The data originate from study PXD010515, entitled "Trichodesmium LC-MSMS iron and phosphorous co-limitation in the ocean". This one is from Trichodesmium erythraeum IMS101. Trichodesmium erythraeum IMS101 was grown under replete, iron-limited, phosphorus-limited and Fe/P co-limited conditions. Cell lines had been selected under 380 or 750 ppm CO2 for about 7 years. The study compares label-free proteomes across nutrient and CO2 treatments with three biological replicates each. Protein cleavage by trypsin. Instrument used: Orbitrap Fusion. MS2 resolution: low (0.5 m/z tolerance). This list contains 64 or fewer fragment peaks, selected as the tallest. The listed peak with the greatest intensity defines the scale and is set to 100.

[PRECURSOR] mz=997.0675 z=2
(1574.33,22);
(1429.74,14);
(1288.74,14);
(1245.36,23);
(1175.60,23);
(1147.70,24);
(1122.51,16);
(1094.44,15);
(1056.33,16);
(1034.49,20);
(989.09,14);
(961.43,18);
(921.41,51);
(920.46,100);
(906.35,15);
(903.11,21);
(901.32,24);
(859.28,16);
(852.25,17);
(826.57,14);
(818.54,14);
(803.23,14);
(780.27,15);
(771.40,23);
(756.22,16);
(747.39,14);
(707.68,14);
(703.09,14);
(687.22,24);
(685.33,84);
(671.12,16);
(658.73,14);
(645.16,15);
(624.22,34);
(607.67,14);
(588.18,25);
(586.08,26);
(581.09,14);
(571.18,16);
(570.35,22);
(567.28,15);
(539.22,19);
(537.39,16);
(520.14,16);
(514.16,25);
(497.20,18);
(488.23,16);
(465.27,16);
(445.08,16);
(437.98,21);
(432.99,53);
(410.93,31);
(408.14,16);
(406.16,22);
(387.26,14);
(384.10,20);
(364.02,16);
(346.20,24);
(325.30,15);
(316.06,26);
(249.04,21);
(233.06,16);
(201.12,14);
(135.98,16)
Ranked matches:
- YLEVSLLDVLYPNLTIK: probable
Molecular formula: C95H153N19O27
Monoisotopic mass: 1992.1183 Da
Error: +1.1 ppm
Matched intensity: 20%
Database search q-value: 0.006
Observed mass: 1992.120 Da
Order not fixed by the main ion series: Y1-E3, V4-L6, D8-V9, L10-Y11, N13-K17
Assigned peaks:
- 249.04: a2
- 406.16: b3
- 570.35: y5-H2O
- 588.18: y5
- 645.16: y11^2
- 685.33: y6
- 687.22: b6-H2O
- 818.54: b7
- 961.43: y8
- 1175.60: y10
- 1288.74: y11